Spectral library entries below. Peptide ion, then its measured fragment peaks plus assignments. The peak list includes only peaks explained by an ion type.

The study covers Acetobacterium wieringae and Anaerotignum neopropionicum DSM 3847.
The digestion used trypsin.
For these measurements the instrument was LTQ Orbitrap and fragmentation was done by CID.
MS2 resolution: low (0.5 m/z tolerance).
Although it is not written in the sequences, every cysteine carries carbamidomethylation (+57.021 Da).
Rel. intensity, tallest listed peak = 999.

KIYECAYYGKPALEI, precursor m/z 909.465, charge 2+
516.3	68	b4-H2O
524.1	93	y5-H2O
534.2	59	b4
542.3	492	y5
543.4	68	y5 M+1
670.5	113	y6
671.7	44	y6 M+1
694.4	61	b5
727.4	312	y7
728.5	54	y7 M+1
737.4	86	a6
748.3	48	b6-NH3
765.5	341	b6
766.5	58	b6 M+1
779.6	264	b13++
843.9	391	b14++
872.4	54	y8-H2O
890.5	395	y8
891.4	146	y8 M+1
900.3	114	p-H2O++
928.3	434	b7
929.4	142	b7 M+1
1053.4	314	y9
1054.6	148	y9 M+1
1073.4	52	b8-H2O
1091.4	999	b8
1092.5	361	b8 M+1
1124.4	120	y10
1125.5	76	y10 M+1
1148.3	281	b9
1149.5	119	b9 M+1
1259.4	50	b10-NH3
1276.4	960	b10
1277.5	585	b10 M+1
1284.6	199	y11
1285.6	105	y11 M+1
1413.8	76	y12
1414.6	45	y12 M+1
1444.4	52	b12
1557.9	64	b13
1558.7	70	y13-H2O
1576.8	225	y13
1577.8	155	y13 M+1
1689.7	63	y14
1690.5	44	y14 M+1
Posterior probability: 0.99

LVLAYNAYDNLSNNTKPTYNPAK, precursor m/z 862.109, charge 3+
369.3	23	a4
395.8	22	y7++
397.1	28	b4
567.6	33	y10++
624.3	41	y11++
667.9	65	y12++
724.6	33	y13++
728.2	97	b7-NH3
729.3	25	b7-NH3 M+1
730.3	51	y19+++
745.4	36	b7
781.6	113	y14++
785.8	170	y21-H2O+++ or y21-NH3+++
790.4	141	y7
791.6	694	y21+++
839.1	352	y15++
891.4	54	b8-NH3
898.2	28	b16++
920.4	434	y16++
955.9	306	y17++
1013.2	787	y18++
1023.4	24	b9
1024.4	18	b9 M+1
1069.5	24	b19-H2O++
1078.9	36	b19++
1085.6	26	y19-H2O++
1094.7	999	y19++
1130.3	848	y20++
1177.9	109	y21-H2O++ or y21-NH3++
1186.5	678	y21++
1236.4	24	y22++
Posterior probability: 0.99

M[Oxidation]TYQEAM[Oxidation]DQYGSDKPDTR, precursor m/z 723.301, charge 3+
249.1	96	b2
276.2	793	y2
308.9	134	y5++
412.2	90	b3
488.3	200	y4
519.8	60	y9++
556.7	58	b9-H2O++
584.1	310	y10++
616.5	180	y5
651.3	80	b5-H2O
714.6	325	y12++
750.6	768	y13++
805.9	195	y14-H2O++
814.9	437	y14++
841.0	74	b14++
879.3	953	y15++
938.0	664	b16-H2O++
946.9	675	b16++
960.6	999	y16++
1002.3	63	b8
1011.1	71	y17++
Posterior probability: 0.99

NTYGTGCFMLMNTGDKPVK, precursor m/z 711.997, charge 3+
379.2	29	b3
471.4	62	y4
690.8	187	y12++
790.5	147	y14-H2O++
799.3	93	y14++
850.0	88	y15++
878.4	637	y16++
936.2	85	b17-H2O++
951.1	82	y17-H2O++
959.9	999	y17++
Posterior probability: 0.99

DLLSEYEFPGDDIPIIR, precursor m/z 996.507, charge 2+
481.3	42	y4-NH3
498.4	703	y4
499.4	75	y4 M+1
558.3	21	b5
611.6	999	y5
612.5	474	y5 M+1
703.2	35	b6-H2O
721.4	90	b6
726.5	310	y6
727.4	180	y6 M+1
832.3	87	b7-H2O
833.4	30	b7-H2O M+1
841.5	48	y7
850.3	219	b7
851.4	36	b7 M+1
898.5	63	y8
978.6	252	y9-NH3
1094.4	49	b9
1142.6	561	y10
1143.6	80	y10 M+1
1151.6	36	b10
1271.7	212	y11
1272.7	36	y11 M+1
1381.6	27	b12
1434.7	192	y12
1435.5	21	y12 M+1
1476.5	157	b13-H2O
1477.6	23	b13-H2O M+1
1494.6	709	b13
1495.7	168	b13 M+1
1650.9	33	y14
1652.1	21	y14 M+1
1763.8	21	y15
1817.6	133	b16
1818.7	57	b16 M+1
Posterior probability: 0.99

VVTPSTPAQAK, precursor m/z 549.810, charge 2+
218.1	43	y2
300.3	164	b3
400.3	162	y8++ or y4-NH3
441.9	144	y9-H2O++
450.8	624	y9++
497.3	23	y5-NH3
540.8	999	p-H2O++
684.5	24	y7-H2O
702.5	108	y7
799.5	551	y8
800.3	41	y8 M+1
900.5	403	y9
901.3	32	y9 M+1
Posterior probability: 0.98